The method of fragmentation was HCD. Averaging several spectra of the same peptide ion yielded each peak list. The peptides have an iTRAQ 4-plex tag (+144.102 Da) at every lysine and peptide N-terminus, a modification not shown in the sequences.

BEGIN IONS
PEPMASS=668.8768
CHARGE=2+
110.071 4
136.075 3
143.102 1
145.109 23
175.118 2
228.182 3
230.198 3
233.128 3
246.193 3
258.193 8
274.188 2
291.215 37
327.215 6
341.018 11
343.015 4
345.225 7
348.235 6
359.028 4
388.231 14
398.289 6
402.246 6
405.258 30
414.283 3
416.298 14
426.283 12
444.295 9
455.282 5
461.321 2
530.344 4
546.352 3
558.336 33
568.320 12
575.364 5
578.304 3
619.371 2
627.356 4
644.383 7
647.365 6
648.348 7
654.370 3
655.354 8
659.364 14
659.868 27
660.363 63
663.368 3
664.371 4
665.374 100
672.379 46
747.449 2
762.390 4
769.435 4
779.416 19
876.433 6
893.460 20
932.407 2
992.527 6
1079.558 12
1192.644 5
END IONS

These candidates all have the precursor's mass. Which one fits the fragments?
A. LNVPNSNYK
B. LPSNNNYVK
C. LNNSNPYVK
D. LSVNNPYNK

LSVNNPYNK, choice D.

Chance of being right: 0.99
Ions assigned: imm Y (136.075) | tag ion (145.109) | a_1 (230.198) | b_1 (258.193) | y_1-17 (274.188) | y_1 (291.215) | b_2-18 (327.215) | b_2 (345.225) | y_2-17 (388.231) | y_2 (405.258) | a_3 (416.298) | b_3-18 (426.283) | b_3 (444.295) | a_4 (530.344) | b_4 (558.336) | y_3 (568.320) | a_5 (644.383) | y_4-18 (647.365) | y_4-17 (648.348) | b_5-18 (654.370) | b_5-17 (655.354) | precursor-18^2 (659.868) | precursor-17^2 (660.363) | y_4 (665.374) | b_5 (672.379) | y_5-17 (762.390) | b_6 (769.435) | y_5 (779.416) | y_6-17 (876.433) | y_6 (893.460) | y_7 (992.527) | y_8 (1079.558)